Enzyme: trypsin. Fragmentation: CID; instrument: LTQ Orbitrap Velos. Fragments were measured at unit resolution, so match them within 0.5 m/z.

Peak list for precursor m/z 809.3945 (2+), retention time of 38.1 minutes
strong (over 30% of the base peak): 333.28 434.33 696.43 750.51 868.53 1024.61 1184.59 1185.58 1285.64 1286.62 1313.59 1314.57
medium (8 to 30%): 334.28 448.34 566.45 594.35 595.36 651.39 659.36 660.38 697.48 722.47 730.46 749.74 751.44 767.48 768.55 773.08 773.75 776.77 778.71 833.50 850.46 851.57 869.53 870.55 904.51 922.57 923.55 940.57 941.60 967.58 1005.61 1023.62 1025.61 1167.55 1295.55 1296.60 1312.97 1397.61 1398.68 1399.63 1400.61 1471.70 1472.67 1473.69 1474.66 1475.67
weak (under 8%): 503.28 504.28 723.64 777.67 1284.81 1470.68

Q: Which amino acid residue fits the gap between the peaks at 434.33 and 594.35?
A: Here the gap is 160.02, a match for cysteine (C) with carbamidomethylation with its residue mass of 160.03.

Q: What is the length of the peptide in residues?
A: 12 residues in total.

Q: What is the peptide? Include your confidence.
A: [iTRAQ8plex]-EC[Carbamidomethyl]GVTATFDASR [very strong, 99%]

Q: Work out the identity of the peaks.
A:
- 333.28: y3
- 448.34: y4
- 595.36: y5
- 696.43: y6
- 767.48: y7
- 868.53: y8
- 967.58: y9
- 1024.61: y10
- 1184.59: y11
- 434.33: b1
- 594.35: b2
- 651.39: b3
- 750.51: b4
- 851.57: b5
- 922.57: b6
- 1023.62: b7
- 1285.64: b9
- 850.46: y8-H2O
- 833.50: b5-H2O
- 904.51: b6-H2O
- 1005.61: b7-H2O
- 566.45: a2
- 722.47: a4
- 697.48: y6 isotope
- 751.44: b4 isotope
- 768.55: y7 isotope
- 869.53: y8 isotope
- 923.55: b6 isotope
- 1025.61: y10 isotope
- 1185.58: y11 isotope
- 1286.62: b9 isotope

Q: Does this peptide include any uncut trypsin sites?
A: None.